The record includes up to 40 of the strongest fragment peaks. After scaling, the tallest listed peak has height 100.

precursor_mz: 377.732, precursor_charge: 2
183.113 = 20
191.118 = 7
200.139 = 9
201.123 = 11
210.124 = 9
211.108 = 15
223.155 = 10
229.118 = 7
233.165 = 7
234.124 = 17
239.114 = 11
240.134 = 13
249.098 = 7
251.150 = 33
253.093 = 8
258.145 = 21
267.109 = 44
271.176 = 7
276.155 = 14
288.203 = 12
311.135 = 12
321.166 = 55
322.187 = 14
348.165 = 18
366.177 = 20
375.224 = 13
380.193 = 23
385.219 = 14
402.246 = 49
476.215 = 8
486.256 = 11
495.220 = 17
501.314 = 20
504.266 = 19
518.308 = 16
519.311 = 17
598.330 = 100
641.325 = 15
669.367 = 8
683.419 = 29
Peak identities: 402.25 = y3, 683.42 = y6, 501.31 = y4, 385.22 = y3-NH3, 288.20 = y2, 271.18 = y2-NH3
Match: ALS(-h2o)VNLR
Assignment confidence: 85%
Also possible: other (15%)
Calculated monoisotopic mass: 753.4497 Da
Explained intensity: 17%
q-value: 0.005
Organism: Chlorobaculum tepidum
Precursor neutral mass: 753.449 Da

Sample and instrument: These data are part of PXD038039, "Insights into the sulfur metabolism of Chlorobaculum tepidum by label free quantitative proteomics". Sample origin: Chlorobaculum tepidum TLS. Conditions of this sample: material: whole cell lysate; time: 40 hours post incubation. The sample was digested using trypsin. Fragmentation by HCD.